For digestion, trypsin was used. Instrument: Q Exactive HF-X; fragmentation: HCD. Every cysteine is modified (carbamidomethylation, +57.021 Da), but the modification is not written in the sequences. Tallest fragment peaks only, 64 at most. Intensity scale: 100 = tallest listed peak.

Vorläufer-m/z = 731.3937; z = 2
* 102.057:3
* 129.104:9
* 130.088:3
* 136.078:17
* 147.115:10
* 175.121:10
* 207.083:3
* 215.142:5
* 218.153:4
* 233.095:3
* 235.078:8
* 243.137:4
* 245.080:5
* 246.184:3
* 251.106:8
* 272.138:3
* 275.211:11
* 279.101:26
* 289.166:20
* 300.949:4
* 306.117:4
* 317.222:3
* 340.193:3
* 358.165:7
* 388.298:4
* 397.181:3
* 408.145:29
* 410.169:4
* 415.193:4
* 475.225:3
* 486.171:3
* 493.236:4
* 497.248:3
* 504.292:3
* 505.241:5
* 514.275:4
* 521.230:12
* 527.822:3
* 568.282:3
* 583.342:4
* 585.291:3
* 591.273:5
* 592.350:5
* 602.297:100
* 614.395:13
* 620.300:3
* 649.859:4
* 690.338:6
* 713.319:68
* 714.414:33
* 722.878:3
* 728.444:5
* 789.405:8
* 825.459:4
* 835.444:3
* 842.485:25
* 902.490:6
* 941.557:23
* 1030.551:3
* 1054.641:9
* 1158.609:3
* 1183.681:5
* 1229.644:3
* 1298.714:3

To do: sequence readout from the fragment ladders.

The neutral mass of the precursor (m/z 731.3937, 2+) is 1460.773 Da.

Reading the y ions from the C-terminus, with water plus a proton (19.018) as the start:
y1 147.115: +128.097 = K
y2 275.211: +128.096 = K
y3 388.298: +113.087 = L/I
y5 614.395: +226.097 = tentatively E + P, order unknown
y6 728.444: +114.049 = N
y7 842.485: +114.041 = N
y8 941.557: +99.072 = V
y9 1054.641: +113.084 = L/I
y10 1183.681: +129.040 = E
y11 1298.714: +115.033 = D
Going from the last y ion to the whole peptide (MH+): 163.07 = Y

With a proton (1.007) as the starting point, the b ladder from the N-terminus reads:
b2 279.101: +278.094 = tentatively D + Y, or F + M, or M + M(+15.99), order unknown
b3 408.145: +129.044 = E
b4 521.230: +113.085 = L/I
b5 620.300: +99.070 = V

The steps fix YDELVNN[226.097]LKK, where a mass stands for residues that they leave open. L is written for L/I.

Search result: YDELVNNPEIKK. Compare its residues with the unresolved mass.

Gap 226.097 -> PE (226.095)
Peptide mass: 1460.751 Da (calculated).

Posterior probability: 0.99
Peak assignments: immonium E = 102.057, y1-H2O = 129.104, y1-NH3 = 130.088, immonium Y = 136.078, y1 = 147.115, a2 = 251.106, y2 = 275.211, b2 = 279.101, int. PEI = 340.193, int. DEL = 358.165, y3 = 388.298, b3 = 408.145, a4 = 493.236, b4 = 521.230, y9++ = 527.822, y10-H2O++ = 583.342, y10++ = 592.350, y5 = 614.395, b5 = 620.300, y11++ = 649.859, precursor-NH3++ = 722.878, y6 = 728.444, y7-NH3 = 825.459, y7 = 842.485, y8 = 941.557, y9 = 1054.641, y10 = 1183.681, y11 = 1298.714